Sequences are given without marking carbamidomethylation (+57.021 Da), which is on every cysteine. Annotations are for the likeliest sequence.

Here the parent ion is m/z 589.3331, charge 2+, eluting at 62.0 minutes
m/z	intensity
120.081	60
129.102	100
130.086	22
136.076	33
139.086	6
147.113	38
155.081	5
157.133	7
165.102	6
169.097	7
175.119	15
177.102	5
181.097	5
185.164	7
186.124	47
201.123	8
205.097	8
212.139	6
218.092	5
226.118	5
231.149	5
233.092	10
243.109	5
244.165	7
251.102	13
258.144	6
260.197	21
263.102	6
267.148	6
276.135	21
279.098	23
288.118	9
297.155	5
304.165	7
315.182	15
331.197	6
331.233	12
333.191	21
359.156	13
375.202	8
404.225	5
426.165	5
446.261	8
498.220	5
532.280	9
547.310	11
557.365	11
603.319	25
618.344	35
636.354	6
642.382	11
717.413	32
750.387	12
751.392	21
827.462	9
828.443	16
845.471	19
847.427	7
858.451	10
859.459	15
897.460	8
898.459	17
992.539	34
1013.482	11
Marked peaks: 147.113 (y_1+), 260.197 (y_2+), 331.233 (y_3+), 446.261 (y_4+), 547.310 (y_5+), 618.344 (y_6+), 717.413 (y_7+), 845.471 (y_8+), 992.539 (y_9+), 186.124 (b_2+), 333.191 (b_3+), 847.427 (b_8+), 129.102 (y_1-H2O+), 130.086 (y_1-NH3+), 827.462 (y_8-H2O+), 828.443 (y_8-NH3+), 169.097 (b_2-NH3+), 315.182 (b_3-H2O+), 276.135 (int(FQ)), 288.118 (int(ATD)), 359.156 (int(ATDA)), 375.202 (int(FQV)), 404.225 (int(KFQ)), 120.081 (F immonium)
Sequences that fit:
#1 GKFQVATDALK	high, 99%
PTMs: none; Monoisotopic mass: 1176.6503 Da; Mass error: +1.2 ppm; Backbone bonds with an ion: 9 of 10

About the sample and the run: The sample was obtained from Homo sapiens. The sample: clinical group: histologically normal; time: fetal; material: heart; extract: basic reversed-phase peptide fractionation; method: basic reversed-phase fractionation, LTQ Orbitrap Elite; fraction: 06. Precursor fragmentation: HCD.